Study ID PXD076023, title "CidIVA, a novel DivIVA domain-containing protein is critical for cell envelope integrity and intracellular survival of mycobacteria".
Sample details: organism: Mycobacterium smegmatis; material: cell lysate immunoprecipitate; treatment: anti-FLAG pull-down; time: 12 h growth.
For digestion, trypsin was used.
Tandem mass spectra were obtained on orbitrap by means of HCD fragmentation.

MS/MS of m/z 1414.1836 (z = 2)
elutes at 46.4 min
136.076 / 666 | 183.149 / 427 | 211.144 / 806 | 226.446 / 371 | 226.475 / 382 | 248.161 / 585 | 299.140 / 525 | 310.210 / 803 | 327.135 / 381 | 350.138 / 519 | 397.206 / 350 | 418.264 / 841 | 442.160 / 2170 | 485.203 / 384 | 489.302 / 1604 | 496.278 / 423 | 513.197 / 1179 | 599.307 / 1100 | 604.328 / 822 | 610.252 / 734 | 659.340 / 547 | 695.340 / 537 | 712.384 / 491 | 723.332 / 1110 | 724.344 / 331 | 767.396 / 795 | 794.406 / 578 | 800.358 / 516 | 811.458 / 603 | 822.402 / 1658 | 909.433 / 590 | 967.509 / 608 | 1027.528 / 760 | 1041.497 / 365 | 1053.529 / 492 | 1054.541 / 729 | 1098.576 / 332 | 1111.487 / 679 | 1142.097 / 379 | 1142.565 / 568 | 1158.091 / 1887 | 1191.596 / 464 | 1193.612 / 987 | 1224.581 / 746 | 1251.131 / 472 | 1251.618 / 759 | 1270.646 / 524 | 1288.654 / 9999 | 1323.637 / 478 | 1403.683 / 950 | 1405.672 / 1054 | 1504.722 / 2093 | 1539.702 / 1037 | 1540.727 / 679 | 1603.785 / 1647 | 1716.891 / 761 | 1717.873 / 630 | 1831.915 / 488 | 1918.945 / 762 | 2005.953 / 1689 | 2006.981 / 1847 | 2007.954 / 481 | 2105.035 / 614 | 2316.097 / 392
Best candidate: YYDAPIVSSDIVTDPHSSLYDAGLTK
Probability: 0.99
PTMs: none; Elemental formula: C127H191N29O44; Calculated monoisotopic mass: 2826.3600 Da; Explained intensity: 80%; Cleavages seen: 21 of 25; Precursor neutral mass: 2826.353 Da
Assignments: 248.16 [y2], 418.26 [y4], 489.30 [y5], 604.33 [y6], 767.40 [y7], 967.51 [y9], 1054.54 [y10], 1191.60 [y11], 1288.65 [y12], 1403.68 [y13], 1504.72 [y14], 1603.79 [y15], 1716.89 [y16], 1831.92 [y17], 1918.95 [y18], 2005.95 [y19], 2105.04 [y20], 1158.09 [y22²⁺], 1193.61 [y23²⁺], 1251.13 [y24²⁺], 327.14 [b2], 442.16 [b3], 513.20 [b4], 610.25 [b5], 723.33 [b6], 822.40 [b7], 909.43 [b8], 1111.49 [b10], 1224.58 [b11], 1323.64 [b12], 1539.70 [b14], 1270.65 [y12-H2O], 299.14 [a2], 485.20 [a4], 695.34 [a6], 794.41 [a7], 1405.67 [prec-NH3²⁺], 183.15 [internal PI-CO], 211.14 [internal PI], 310.21 [internal PIV], 397.21 [internal DAPI], 599.31 [internal PIVSSD], 136.08 [imm(Y)]